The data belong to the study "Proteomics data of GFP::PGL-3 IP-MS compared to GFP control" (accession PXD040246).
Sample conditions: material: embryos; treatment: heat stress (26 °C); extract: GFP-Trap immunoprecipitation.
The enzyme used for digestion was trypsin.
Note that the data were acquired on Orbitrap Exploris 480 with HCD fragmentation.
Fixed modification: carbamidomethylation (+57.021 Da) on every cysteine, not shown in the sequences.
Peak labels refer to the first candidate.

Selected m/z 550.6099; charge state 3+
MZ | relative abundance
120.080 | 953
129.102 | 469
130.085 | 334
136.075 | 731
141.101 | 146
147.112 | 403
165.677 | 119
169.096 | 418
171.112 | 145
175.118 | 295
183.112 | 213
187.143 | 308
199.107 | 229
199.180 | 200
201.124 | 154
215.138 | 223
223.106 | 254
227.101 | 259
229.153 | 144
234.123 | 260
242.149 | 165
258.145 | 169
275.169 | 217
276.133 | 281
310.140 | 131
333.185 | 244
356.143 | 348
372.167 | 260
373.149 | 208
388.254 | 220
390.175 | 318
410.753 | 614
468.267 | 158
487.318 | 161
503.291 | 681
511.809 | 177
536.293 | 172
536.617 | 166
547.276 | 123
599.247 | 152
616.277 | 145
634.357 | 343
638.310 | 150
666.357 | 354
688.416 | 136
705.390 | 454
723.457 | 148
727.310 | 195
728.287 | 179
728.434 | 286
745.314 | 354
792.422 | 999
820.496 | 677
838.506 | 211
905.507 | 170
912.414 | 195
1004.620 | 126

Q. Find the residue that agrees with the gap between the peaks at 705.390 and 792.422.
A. The difference is 87.032, which corresponds to serine (S), residue mass 87.032.

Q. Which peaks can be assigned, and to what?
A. {"147.11": "y1 +K", "275.17": "y2 +Q", "388.25": "y3 +L", "487.32": "y4 +V", "634.36": "y5 +M[+15.9949]", "705.39": "y6 +A", "792.42": "y7 +S", "905.51": "y8 +I", "276.13": "b2 +QF", "390.18": "b3 +N", "616.28": "b5 +PE", "745.31": "b6 +E", "129.10": "y1-H2O", "130.09": "y1-NH3", "258.15": "y2-NH3", "372.17": "b3-H2O", "373.15": "b3-NH3", "599.25": "b5-NH3", "727.31": "b6-H2O", "728.29": "b6-NH3", "356.14": "PEE internal", "120.08": "imm F"}

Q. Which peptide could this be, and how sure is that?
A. QFNPEEISAM[+15.9949]VLQK (0.99)

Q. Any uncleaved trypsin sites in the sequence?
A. Missed sites: 0.

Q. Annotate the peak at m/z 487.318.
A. It is y4 at m/z 487.318: the last 4 residues (VLQK), charge 1+.

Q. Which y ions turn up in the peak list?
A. y1, y2, y3, y4, y5, y6, y7 and y8.

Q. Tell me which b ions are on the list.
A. b2, b3, b5 and b6.